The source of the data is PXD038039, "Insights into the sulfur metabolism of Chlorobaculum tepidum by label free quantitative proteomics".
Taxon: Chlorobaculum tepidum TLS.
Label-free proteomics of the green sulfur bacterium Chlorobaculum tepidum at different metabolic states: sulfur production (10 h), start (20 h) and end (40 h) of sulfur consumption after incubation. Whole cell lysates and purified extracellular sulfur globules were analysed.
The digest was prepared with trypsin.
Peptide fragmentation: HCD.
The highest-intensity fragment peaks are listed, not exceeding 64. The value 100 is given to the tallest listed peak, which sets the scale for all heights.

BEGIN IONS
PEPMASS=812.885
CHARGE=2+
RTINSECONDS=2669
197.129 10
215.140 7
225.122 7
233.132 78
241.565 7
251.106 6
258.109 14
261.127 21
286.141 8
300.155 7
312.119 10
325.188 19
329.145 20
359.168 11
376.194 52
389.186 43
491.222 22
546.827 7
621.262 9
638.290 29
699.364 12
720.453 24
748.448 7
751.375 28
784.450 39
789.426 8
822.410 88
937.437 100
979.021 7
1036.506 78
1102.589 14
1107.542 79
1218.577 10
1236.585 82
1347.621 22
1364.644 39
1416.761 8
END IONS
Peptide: M(ox)LQEAVDALFDNSR
Reliability: 99%
Runners-up: -
Elemental formula: C68H109N19O25S
Fragment annotation:
376.194,y3
491.222,y4
638.290,y5
751.375,y6
822.410,y7
937.437,y8
1036.506,y9
1107.542,y10
1236.585,y11
1364.644,y12
261.127,b2
389.186,b3
359.168,y3-NH3
621.262,y5-NH3
1218.577,y11-H2O
1347.621,y12-NH3
197.129,b2-CH4SO
325.188,b3-CH4SO
233.132,a2
258.109,QE internal
286.141,AVD internal
300.155,EAV internal
329.145,QEA internal